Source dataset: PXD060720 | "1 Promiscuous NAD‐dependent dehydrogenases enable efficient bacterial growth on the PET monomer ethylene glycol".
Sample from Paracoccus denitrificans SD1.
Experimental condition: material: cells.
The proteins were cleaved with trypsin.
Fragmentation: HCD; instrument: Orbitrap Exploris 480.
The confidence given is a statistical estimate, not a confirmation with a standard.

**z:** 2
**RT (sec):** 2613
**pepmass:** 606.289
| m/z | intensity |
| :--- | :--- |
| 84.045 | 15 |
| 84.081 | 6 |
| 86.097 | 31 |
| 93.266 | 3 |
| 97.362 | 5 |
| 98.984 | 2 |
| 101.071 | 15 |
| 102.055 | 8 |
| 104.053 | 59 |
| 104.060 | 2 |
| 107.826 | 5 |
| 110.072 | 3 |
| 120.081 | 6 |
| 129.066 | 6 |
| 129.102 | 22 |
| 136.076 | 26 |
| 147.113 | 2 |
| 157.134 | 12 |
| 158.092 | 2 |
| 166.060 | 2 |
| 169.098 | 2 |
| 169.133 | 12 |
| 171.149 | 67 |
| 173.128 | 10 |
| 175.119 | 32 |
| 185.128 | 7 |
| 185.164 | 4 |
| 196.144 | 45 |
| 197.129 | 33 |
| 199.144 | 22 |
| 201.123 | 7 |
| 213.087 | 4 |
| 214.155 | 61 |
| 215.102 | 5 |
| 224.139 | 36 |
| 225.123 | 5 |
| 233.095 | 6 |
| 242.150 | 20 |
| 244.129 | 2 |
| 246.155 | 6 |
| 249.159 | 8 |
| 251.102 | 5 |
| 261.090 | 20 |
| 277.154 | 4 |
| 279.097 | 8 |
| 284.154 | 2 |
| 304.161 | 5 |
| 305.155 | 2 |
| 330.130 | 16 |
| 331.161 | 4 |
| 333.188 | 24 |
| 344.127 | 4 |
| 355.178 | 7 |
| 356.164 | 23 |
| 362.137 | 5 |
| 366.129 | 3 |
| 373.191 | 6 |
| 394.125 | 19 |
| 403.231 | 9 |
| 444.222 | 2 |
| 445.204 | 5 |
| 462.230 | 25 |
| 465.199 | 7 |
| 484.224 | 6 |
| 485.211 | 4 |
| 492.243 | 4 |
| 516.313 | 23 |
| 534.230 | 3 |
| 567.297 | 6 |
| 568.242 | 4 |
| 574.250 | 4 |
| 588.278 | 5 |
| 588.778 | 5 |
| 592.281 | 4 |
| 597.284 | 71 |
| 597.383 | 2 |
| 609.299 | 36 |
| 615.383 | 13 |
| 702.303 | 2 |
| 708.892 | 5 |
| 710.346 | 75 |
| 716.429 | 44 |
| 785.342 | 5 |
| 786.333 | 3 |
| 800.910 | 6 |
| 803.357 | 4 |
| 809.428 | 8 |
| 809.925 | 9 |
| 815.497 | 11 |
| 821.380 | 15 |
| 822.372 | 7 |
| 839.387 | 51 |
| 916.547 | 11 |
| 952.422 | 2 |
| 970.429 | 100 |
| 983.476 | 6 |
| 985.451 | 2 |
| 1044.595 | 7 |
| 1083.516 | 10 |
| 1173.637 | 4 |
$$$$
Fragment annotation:
175.119 y1 +R
246.155 y2 +A
333.188 y3 +S
462.230 y4 +E
609.299 y5 +F
305.155 y5^2
710.346 y6 +T
839.387 y7 +E
970.429 y8 +M
1083.516 y9 +L
242.150 b2 +QL
373.191 b3 +M
158.092 y1-17
444.222 y4-18
445.204 y4-17
821.380 y7-18
952.422 y8-18
224.139 b2-18
225.123 b2-17
355.178 b3-18
356.164 b3-17
484.224 b4-18
485.211 b4-17
101.071 a1
214.155 a2
597.284 parent-18^2
233.095 int(ME-28)
261.090 int(ME)
344.127 int(MET-18)
362.137 int(MET)
465.199 int(TFES)
84.045 imm(E-18)
86.097 imm(L/I)
102.055 imm(E)
104.053 imm(M)
120.081 imm(F)
Suggested sequence: QLMETFESAR
Probability: 0.99
Modifications: none
Matched intensity: 57%
Bonds covered: 9 of 9
Protein: Acyl-CoA dehydrogenase (Pden_2840, A1B5Y0)
Organism: Paracoccus denitrificans
Measured neutral mass: 1210.563 Da
Order not shown by the fragments: none
Likely interfering peptide: VVSDKNEQTVTVLVER [z=3] - b2 199.144, y2 304.161, y3 403.231, y4 516.313, y5 615.383, y6 716.429, y7 815.497, y8 916.547